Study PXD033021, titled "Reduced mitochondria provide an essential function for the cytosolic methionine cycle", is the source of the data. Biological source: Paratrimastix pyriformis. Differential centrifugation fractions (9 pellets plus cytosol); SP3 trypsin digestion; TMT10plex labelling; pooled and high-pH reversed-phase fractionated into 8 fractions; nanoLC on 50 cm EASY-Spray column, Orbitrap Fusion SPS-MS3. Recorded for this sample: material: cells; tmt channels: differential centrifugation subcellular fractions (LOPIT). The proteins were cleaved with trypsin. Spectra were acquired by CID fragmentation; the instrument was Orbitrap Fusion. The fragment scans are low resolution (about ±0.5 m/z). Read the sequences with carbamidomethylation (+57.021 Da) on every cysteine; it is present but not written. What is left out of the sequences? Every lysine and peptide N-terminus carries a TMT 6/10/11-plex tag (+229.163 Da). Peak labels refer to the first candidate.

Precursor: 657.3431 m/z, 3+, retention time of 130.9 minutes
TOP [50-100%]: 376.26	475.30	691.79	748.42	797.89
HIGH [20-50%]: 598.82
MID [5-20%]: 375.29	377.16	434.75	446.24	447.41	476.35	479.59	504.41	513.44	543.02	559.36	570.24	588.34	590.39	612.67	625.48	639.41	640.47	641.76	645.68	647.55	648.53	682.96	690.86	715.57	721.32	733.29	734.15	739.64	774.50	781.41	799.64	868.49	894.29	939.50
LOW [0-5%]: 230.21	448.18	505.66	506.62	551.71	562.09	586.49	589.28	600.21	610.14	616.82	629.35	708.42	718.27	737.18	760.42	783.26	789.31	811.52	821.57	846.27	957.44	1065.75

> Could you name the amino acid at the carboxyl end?
Lysine, written K.

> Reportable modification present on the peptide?
No reportable modification.

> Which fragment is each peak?
y1 +K at 376.26, y2 +V at 475.30, y3 +L at 588.34, y5 +DA at 774.50, b4 at 781.41, b5 +L at 894.29, b8²⁺ +GNM at 598.82, b10²⁺ +DA at 691.79, b11²⁺ +L at 748.42, b12²⁺ +V at 797.89, b9-H2O²⁺ at 647.55, y1+i at 377.16, y3+i at 589.28

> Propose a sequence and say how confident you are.
DFCELGNMDALVK
Chance of being right: 0.99

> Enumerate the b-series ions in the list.
b4, b5, b8, b10, b11 and b12.

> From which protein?
Protein kinase domain-containing protein (PAPYR_4638, A0ABQ8UJF3), residues 544 to 556.